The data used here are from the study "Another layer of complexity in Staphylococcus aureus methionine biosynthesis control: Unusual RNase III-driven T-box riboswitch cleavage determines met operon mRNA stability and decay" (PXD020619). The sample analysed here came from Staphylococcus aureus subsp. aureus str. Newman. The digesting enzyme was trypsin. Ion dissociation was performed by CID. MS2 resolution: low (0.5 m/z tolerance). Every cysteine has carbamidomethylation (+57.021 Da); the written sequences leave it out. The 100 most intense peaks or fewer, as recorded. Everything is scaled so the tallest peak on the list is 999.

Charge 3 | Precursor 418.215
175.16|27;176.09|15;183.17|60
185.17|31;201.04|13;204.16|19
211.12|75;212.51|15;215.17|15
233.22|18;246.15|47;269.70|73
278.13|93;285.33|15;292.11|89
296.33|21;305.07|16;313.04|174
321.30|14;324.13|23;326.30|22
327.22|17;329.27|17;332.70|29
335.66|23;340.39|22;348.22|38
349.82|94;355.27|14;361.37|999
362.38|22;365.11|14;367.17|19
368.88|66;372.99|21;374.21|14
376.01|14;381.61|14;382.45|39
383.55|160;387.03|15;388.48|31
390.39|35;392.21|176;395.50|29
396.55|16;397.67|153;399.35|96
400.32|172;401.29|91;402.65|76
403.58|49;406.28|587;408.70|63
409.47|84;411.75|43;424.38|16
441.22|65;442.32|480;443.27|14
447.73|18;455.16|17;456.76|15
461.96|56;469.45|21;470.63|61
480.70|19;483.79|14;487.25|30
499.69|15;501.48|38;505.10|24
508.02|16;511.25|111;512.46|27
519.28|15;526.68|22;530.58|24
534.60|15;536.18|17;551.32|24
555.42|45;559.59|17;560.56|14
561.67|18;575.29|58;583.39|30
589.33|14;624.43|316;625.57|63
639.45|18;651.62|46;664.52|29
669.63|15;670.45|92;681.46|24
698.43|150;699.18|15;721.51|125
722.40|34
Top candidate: FHGLQDIEQR[+10.0083]
Probability: 0.99
Modified residues: a heavy SILAC label on R10; Chemical formula: C48[13C]6H83N13[15N]4O17; Monoisotopic mass: 1251.6236 Da; Bond coverage: 5 of 9; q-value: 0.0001; Order not shown by the fragments: F1-Q5
Fragment assignments: 185.17 [y1], 292.11 [b5(2+)], 313.04 [y2], 349.82 [b6(2+)], 406.28 [b7(2+)], 442.32 [y3], 443.27 [y3 13C], 555.42 [y4], 583.39 [b5], 670.45 [y5], 698.43 [b6]